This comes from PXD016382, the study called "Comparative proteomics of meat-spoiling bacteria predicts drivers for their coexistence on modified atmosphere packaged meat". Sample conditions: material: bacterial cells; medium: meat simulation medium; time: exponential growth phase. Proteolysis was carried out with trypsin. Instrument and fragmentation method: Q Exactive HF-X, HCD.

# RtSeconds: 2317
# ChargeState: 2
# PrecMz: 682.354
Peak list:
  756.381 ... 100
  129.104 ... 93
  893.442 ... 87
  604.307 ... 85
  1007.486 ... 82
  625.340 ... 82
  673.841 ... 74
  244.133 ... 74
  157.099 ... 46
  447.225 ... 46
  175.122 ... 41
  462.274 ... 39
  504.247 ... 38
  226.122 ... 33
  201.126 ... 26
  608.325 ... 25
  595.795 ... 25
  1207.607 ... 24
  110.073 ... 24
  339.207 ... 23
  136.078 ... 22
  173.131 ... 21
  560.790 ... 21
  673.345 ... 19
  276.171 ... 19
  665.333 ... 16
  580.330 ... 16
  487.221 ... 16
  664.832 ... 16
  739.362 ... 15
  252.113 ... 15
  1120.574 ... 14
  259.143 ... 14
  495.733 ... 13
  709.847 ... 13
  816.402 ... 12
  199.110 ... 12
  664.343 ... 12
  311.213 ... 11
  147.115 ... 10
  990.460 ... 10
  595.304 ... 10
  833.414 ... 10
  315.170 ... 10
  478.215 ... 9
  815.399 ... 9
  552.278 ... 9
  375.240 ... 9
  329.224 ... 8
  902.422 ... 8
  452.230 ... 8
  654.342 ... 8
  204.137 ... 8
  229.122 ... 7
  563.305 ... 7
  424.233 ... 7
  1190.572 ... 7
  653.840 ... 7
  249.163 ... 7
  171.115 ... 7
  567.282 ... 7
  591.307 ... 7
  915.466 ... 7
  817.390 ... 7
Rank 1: GVSLNHMYSVTR
Confidence: almost certain, 99%
Chemical formula: C58H94N18O18S; Monoisotopic mass: 1362.6714 Da; Bond coverage: 11 of 11; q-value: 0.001; Organism: Carnobacterium divergens; Specificity: one end was not made by the enzyme; Order taken from the database: none
Peaks accounted for:
110.073  imm. H
129.104  a2
136.078  imm. Y
157.099  b2
173.131  SL-CO internal
175.122  y1
201.126  SL internal
226.122  b3-H2O
244.133  b3
252.113  NH internal
259.143  y2-NH3
276.171  y2
315.170  SLN internal
339.207  b4-H2O
375.240  y3
447.225  y7 2+
452.230  SLNH internal
462.274  y4
495.733  y8-NH3 2+
504.247  y8 2+
552.278  y9-NH3 2+
560.790  y9 2+
580.330  a6
595.304  y10-H2O 2+
595.795  y10-NH3 2+
604.307  y10 2+
608.325  b6
625.340  y5
653.840  y11 2+
654.342  y11 2+ M+1
673.345  precursor-H2O 2+
673.841  precursor-NH3 2+
739.362  b7
756.381  y6
893.442  y7
990.460  y8-NH3
1007.486  y8
1120.574  y9
1190.572  y10-NH3
1207.607  y10